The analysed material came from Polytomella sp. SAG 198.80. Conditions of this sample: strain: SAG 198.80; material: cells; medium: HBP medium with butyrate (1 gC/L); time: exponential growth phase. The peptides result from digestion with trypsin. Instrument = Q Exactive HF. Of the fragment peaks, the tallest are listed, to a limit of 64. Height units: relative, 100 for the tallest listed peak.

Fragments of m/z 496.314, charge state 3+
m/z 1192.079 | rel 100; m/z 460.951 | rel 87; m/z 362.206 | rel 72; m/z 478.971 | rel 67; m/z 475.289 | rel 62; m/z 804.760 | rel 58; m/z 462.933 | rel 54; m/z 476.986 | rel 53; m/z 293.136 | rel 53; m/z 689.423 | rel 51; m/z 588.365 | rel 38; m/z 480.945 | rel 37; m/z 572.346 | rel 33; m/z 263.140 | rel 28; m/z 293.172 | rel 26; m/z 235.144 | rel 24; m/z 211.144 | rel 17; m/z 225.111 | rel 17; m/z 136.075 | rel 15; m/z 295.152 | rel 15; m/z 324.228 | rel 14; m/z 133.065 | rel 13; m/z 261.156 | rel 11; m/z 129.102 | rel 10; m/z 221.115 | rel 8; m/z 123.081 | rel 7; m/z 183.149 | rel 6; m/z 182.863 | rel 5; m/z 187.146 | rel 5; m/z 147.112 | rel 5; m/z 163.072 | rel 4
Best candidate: VYVLPLLTILTNK
Certainty: 0.99
Runners-up: none close
Theoretical neutral mass: 1485.9171 Da | Cleavages seen: 8 of 12 | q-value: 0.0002 | Protein match: leucine--tRNA ligase (PPAR00522_LOCUS6220, A0A7S0UUZ6) | Protein positions: 380-392 | Measured neutral mass: 1485.920 Da
Fragment assignments:
mz,ion
147.112,y1
261.156,y2
588.365,y5
689.423,y6
263.140,b2
362.206,b3
475.289,b4
572.346,b5
129.102,y1-H2O
235.144,a2
324.228,internal LPL
136.075,imm(Y)